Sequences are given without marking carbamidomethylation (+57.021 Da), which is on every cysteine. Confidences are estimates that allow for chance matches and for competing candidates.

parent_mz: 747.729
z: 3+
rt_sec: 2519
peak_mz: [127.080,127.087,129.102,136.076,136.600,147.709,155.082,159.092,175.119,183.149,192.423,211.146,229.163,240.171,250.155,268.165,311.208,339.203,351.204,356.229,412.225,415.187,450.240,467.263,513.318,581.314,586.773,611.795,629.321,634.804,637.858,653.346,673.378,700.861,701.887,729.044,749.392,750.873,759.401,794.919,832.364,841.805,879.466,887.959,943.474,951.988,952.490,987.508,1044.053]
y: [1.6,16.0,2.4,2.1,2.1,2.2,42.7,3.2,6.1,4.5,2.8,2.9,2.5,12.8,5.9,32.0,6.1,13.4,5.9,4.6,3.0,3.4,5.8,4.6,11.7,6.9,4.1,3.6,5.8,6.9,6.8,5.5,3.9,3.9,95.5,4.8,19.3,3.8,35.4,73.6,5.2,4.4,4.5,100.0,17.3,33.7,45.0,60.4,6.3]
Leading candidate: GPIAQWADGAISPNGHRPQLR (0.99)
PTMs: none | Calculated mass: 2240.1563 Da | Backbone bonds with an ion: 12 of 20 | Measured neutral mass: 2240.165 Da | Residues whose order the peaks leave open: G1-P2, S12-R17, P18-L20
Peak identities:
m/z 175.119: y1+ +R
m/z 513.318: y4+ +PQL
m/z 581.314: y10++
m/z 637.858: y11++ +I
m/z 673.378: y12++ +A
m/z 701.887: y13++ +G
m/z 759.401: y14++ +D
m/z 794.919: y15++ +A
m/z 887.959: y16++ +W
m/z 951.988: y17++ +Q
m/z 987.508: y18++ +A
m/z 1044.053: y19++ +I
m/z 155.082: b2+ +GP
m/z 268.165: b3+ +I
m/z 339.203: b4+ +A
m/z 467.263: b5+ +Q
m/z 653.346: b6+ +W
m/z 943.474: y17-NH3++
m/z 250.155: b3-H2O+
m/z 127.087: a2+
m/z 240.171: a3+
m/z 311.208: a4+
m/z 183.149: int. PI-CO
m/z 211.146: int. PI
m/z 159.092: imm W
m/z 952.490: y17++ 13C

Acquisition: The biological source of the sample is Homo sapiens. The digesting enzyme was trypsin. Spectra were acquired by HCD fragmentation.